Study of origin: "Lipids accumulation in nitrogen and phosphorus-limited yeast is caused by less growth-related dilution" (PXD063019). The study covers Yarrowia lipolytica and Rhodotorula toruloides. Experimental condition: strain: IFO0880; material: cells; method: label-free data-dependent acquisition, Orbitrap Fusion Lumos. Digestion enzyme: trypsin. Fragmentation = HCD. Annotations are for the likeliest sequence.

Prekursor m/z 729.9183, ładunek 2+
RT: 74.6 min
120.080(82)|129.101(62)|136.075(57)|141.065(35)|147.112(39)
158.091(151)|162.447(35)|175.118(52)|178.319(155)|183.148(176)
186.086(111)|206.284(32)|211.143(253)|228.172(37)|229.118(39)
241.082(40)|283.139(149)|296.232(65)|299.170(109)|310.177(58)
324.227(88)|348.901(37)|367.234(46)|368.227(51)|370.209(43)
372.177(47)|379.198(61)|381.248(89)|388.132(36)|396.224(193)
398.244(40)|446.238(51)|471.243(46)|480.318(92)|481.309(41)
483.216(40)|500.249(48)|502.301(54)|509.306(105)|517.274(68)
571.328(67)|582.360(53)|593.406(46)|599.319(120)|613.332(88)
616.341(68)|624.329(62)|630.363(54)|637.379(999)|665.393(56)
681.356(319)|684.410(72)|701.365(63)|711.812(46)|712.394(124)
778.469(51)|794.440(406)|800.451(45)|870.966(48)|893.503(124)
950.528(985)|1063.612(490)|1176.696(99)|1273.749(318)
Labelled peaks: 147.112 (y1), 310.177 (y2), 624.329 (y6), 681.356 (y7), 794.440 (y8), 893.503 (y9), 950.528 (y10), 1063.612 (y11), 1176.696 (y12), 1273.749 (y13), 637.379 (y13^2), 186.086 (b2), 283.139 (b3), 396.224 (b4), 509.306 (b5), 665.393 (b7), 129.101 (y1-H2O), 379.198 (b4-NH3), 158.091 (a2), 368.227 (a4), 481.309 (a5), 183.148 (int(PL-CO)), 211.143 (int(PL)), 324.227 (int(PLI)), 381.248 (int(PLIG)), 480.318 (int(PLIGV)), 136.075 (immonium Y)
Candidate sequences:
- NAPLIGVIGGSGLYK | firm
Chemical formula: C67H111N17O19; Theoretical neutral mass: 1457.8242 Da; Explained intensity: 72%; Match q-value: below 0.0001; Cleavage: one end was not made by the enzyme